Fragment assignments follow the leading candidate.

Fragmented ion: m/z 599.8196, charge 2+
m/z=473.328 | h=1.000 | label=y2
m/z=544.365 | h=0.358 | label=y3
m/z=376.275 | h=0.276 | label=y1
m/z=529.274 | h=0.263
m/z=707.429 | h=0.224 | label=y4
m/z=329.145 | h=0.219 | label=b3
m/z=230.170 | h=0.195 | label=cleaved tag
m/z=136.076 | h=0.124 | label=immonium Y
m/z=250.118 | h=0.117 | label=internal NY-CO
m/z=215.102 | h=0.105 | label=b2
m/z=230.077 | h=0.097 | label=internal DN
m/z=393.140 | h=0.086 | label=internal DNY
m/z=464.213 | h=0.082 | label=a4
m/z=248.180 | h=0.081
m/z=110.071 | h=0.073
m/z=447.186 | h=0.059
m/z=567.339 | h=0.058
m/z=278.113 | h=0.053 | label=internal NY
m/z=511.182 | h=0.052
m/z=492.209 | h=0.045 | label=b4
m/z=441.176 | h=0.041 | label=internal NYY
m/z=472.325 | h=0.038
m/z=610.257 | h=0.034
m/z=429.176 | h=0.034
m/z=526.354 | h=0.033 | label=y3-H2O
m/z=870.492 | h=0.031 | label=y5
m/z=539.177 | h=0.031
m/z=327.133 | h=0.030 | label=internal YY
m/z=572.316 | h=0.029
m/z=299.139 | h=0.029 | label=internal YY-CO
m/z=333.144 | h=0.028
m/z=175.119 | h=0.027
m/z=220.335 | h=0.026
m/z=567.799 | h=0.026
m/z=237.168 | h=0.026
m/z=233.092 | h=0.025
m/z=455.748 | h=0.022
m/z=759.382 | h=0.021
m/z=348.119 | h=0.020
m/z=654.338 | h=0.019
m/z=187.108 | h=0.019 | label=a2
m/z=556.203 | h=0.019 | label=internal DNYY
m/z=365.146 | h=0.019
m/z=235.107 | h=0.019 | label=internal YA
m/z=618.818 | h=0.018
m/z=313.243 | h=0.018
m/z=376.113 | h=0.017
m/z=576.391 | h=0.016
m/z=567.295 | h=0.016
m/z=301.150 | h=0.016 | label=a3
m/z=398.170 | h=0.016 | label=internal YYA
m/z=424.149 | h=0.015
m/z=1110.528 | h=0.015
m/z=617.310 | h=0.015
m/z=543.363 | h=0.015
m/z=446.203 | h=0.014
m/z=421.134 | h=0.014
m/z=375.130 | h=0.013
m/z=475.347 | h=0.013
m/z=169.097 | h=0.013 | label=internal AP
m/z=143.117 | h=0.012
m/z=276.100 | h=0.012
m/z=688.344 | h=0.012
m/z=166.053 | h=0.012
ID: VDNYYAPK[+229.1629]
Match confidence: 99%
Elemental formula: C53[13C]4H84N11[15N]O16; Calculated monoisotopic mass: 1197.6233 Da; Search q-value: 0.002; Protein: dTDP-4-dehydrorhamnose 3,5-epimerase (rfbC, A0A6P1ZQ69); Residues: 133-140; Species: Oceanidesulfovibrio marinus; Order not shown by the fragments: V1-D2

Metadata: The sample originates from Oceanidesulfovibrio marinus. Recorded for this sample: run type: fraction series; strain: CS1; material: cells. Enzyme: trypsin. Spectra from Q Exactive Plus, fragmentation method HCD.